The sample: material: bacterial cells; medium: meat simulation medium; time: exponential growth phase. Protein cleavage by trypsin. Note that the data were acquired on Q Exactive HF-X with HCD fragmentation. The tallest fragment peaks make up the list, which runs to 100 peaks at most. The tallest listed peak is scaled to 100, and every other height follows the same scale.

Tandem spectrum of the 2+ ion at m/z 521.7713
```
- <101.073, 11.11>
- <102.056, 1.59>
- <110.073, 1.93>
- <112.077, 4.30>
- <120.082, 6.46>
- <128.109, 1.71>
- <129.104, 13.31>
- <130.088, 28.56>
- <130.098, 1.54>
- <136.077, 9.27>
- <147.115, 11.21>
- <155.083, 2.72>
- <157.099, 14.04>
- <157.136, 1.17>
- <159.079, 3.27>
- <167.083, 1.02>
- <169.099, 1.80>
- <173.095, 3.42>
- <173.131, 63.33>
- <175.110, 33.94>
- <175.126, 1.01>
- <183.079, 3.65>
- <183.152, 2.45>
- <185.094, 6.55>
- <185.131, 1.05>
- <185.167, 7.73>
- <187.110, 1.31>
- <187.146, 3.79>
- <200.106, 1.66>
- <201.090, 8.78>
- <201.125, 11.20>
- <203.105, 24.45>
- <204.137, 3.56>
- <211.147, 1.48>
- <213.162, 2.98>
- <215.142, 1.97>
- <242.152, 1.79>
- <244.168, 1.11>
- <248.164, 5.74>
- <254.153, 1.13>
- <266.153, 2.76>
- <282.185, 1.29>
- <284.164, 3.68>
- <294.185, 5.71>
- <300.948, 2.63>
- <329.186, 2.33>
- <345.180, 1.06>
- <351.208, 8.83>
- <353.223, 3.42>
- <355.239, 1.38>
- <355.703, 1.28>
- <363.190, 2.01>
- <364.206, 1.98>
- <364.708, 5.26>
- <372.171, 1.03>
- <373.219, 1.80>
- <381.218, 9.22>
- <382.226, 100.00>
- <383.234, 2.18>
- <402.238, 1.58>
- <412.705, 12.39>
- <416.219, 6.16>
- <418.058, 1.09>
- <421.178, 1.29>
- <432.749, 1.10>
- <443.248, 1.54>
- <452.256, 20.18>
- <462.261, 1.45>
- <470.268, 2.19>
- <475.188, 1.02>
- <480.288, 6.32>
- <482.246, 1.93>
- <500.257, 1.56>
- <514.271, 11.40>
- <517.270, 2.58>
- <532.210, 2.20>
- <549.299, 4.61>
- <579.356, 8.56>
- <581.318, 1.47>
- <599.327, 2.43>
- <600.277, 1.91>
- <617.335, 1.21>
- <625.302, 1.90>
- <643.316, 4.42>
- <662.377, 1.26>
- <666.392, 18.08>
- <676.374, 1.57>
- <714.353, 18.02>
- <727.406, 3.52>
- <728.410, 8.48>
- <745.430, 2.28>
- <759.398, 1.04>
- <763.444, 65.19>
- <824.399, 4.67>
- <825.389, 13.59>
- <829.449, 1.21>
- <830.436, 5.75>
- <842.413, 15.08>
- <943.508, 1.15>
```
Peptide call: SLQAEYGFK [99%]
PTMs: none | Molecular formula: C48H71N11O15 | Precursor mass error: +14.3 ppm | Matched intensity: 35% | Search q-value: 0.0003 | Protein: ABC transporter substrate-binding protein/permease (KII88_01910, A0AB35FXG3) | Position in protein: 150-158 | Protein's organism: Leuconostoc gelidum
Fragment ions:
101.073,imm Q
102.056,imm E
120.082,imm F
129.104,y1-H2O
130.088,y1-NH3
136.077,imm Y
147.115,y1
173.131,a2
201.125,b2
294.185,y2
329.186,b3
351.208,y3
412.705,y7-H2O^2+
421.178,int. AEYG
514.271,y4
625.302,y5-H2O
643.316,y5
714.353,y6
824.399,y7-H2O
825.389,y7-NH3
842.413,y7